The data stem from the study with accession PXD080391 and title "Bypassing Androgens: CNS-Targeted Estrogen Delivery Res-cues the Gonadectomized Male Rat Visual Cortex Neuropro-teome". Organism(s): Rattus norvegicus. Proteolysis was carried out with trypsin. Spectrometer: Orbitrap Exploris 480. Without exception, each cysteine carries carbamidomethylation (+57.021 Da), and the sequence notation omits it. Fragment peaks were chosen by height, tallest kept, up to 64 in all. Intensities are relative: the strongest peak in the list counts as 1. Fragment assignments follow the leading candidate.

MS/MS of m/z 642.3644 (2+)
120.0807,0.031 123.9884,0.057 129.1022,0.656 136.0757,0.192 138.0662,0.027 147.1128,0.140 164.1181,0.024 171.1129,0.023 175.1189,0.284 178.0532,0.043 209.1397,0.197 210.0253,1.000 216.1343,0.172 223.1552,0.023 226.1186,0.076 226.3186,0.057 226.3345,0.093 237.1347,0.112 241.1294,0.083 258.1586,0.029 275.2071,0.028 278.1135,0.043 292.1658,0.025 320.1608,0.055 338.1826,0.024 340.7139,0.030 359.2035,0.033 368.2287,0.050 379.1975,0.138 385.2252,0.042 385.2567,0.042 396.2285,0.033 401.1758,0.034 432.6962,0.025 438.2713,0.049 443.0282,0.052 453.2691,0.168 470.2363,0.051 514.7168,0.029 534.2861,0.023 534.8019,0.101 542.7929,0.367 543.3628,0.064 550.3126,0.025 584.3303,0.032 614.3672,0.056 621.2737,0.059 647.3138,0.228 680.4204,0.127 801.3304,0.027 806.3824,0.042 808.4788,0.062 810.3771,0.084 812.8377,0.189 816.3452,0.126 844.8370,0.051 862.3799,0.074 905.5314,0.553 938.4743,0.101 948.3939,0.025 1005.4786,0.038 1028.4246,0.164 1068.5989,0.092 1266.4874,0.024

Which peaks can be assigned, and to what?
905.5314 (y8), 175.1189 (y1), 136.0757 (immonium Y), 216.1343 (b2), 453.2691 (y8^2), 379.1975 (b3), 680.4204 (y6), 534.8019 (y9^2), 1068.5989 (y9), 543.3628 (y5), 808.4788 (y7), 396.2285 (y7-NH3^2), 340.7139 (y6^2)

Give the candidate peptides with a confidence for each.
SKYPQHALALR
Confidence: almost certain, 99%
Further peaks fit a co-eluting peptide: TRPDGNCFYR, charge 2, m/z 643.29; its peaks: 258.1586 (b2), 338.1826 (y2), 470.2363 (b4), 801.3304 (b7), 816.3452 (y6), 948.3939 (b8), 1028.4246 (y8)